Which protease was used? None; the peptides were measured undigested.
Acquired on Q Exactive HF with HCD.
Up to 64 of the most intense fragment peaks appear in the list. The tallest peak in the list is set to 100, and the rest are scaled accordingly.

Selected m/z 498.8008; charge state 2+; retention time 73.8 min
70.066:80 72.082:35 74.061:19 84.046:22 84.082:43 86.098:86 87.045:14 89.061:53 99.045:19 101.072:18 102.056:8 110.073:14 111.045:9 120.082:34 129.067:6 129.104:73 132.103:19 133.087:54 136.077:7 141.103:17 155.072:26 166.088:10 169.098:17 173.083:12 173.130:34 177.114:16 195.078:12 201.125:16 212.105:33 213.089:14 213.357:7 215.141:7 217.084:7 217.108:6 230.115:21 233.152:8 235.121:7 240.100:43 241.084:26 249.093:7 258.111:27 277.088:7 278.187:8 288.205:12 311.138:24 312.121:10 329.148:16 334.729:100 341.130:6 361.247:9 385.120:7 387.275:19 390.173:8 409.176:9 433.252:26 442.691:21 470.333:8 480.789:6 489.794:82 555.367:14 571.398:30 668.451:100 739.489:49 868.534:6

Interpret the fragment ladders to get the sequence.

From precursor m/z 498.8008 and charge 2+, the neutral mass comes to 995.587 Da.

Here is the y series, read from the C-terminus and starting from water plus a proton (19.018):
y1 132.103: +113.085 = L/I
y2 288.205: +156.102 = R
y3 387.275: +99.070 = V
y5 571.398: +184.123 = a gap consistent with A + L/I
y6 668.451: +97.053 = P
y7 739.489: +71.038 = A
y8 868.534: +129.045 = E
Difference between MH+ and the last y ion: 128.06 = Q

b series, read from the N-terminus, beginning at a proton (1.007):
b2 258.111: +257.104 = a gap consistent with A + W, or E + Q
b3 329.148: +71.037 = A

From these steps alone: QEAP<184.123>VRL. L stands for leucine or isoleucine, which have the same mass.

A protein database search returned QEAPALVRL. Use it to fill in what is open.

184.123 = AL (calculated 184.121)
Peptide mass: 995.576 Da (calculated).

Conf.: 99%
Annotated peaks:
70.066,imm P
72.082,imm V
84.046,imm E-H2O
86.098,imm L/I
101.072,a(1)
102.056,imm E
132.103,y(1)
141.103,int AP-CO
169.098,int AP
230.115,a(2)
240.100,b(2)-H2O
241.084,b(2)-NH3
258.111,b(2)
288.205,y(2)
311.138,b(3)-H2O
312.121,b(3)-NH3
329.148,b(3)
334.729,y(6)(2+)
387.275,y(3)
409.176,b(4)-NH3
433.252,b(8)(2+)
489.794,p-H2O(2+)
571.398,y(5)
668.451,y(6)
739.489,y(7)
868.534,y(8)